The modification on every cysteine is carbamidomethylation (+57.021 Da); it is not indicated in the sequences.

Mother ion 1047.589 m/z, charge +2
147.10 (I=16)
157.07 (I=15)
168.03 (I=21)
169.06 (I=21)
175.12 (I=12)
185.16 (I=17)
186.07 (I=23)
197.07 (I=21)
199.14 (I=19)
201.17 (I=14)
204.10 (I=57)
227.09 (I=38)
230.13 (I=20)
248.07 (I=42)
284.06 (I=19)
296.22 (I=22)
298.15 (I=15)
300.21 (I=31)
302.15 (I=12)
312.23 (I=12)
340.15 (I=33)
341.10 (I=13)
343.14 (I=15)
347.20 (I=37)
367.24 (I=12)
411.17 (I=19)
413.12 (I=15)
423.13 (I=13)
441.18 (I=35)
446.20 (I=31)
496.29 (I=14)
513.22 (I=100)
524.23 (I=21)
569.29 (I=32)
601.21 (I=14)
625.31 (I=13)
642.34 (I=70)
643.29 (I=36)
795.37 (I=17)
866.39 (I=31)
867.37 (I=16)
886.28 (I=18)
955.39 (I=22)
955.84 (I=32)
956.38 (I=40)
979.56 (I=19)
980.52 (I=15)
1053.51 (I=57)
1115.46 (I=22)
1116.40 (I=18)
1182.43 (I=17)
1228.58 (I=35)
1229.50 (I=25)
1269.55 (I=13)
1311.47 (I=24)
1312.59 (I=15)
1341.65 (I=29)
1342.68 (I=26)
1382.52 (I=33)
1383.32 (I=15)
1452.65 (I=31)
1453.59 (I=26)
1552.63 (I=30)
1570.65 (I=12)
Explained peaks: y6 at 642.34, y2 at 248.07, y3 at 347.20, y6 13C at 643.29, y11 at 1228.58, y17++ at 955.84, b13 at 1452.65, y4 at 446.20, b8 at 866.39, y12 at 1341.65, b13 13C at 1453.59, y12 13C at 1342.68, y11 13C at 1229.50, y10 at 1115.46, b2-NH3 at 168.03, b5 at 524.23, y2-H2O at 230.13, b9 at 979.56, b4 at 411.17, y8 at 886.28, y10 13C at 1116.40, b2 at 185.16, y1 at 147.10, b8 13C at 867.37, b9 13C at 980.52, a2 at 157.07, a5 at 496.29, b6 at 625.31, y14 at 1570.65
Peptide: ALPELTKLLNDEDPVVVTK
Match confidence: 0.99
Modified residues: none
Monoisotopic mass: 2093.1620 Da
Intensity explained: 45%
Stretches of unproven order: A1-L2, P3-E4, N10-D11, E12-D13, P14-V15

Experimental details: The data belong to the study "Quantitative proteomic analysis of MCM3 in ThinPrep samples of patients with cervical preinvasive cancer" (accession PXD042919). The specimen is from Homo sapiens. Digestion enzyme: trypsin. Low-resolution MS/MS; allow 0.5 m/z on fragment masses.